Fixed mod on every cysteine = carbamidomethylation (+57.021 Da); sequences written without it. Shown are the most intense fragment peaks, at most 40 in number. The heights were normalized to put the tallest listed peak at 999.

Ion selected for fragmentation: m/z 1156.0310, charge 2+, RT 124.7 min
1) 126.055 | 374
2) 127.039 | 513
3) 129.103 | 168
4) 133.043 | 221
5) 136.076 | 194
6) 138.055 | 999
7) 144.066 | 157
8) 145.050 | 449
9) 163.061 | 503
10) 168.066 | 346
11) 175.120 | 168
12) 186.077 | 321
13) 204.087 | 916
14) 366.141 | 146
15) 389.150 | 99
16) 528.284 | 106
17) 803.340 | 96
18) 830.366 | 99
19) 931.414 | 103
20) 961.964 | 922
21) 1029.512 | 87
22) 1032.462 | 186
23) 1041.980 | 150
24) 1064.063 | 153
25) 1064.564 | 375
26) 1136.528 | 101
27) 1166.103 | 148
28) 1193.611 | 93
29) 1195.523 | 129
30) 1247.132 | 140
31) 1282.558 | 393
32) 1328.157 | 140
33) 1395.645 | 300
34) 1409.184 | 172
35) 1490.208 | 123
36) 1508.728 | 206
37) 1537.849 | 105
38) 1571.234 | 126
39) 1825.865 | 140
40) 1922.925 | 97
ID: VECPPGYIISYTTGSSSSYSR
Conf.: secure
Mods: only the fixed ones | Calculated mass: 2310.0474 Da | Matched intensity: 36% | Bonds covered: 11 of 20 | Taxon: Bombyx mori | Neutral mass: 2310.047 Da | Order not shown by the fragments: V1-E2, P5-Y7, G14-S20
Assigned peaks:
175.12 → y1
830.37 → y8
931.41 → y9
1032.46 → y10
1195.52 → y11
1282.56 → y12
1395.65 → y13
1508.73 → y14
1825.87 → y17
1922.93 → y18
961.96 → y18^2
1041.98 → y19^2
389.15 → b3
803.34 → b7
1029.51 → b9
528.28 → internal PPGYI
133.04 → immonium C(cam)
136.08 → immonium Y

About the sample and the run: Source organism: Bombyx mori. Conditions of this sample: extract: HILIC glycopeptide enrichment, trypsin in-solution digest. Proteins were subjected to digestion with trypsin. Fragmentation by HCD; spectra measured on Q Exactive HF.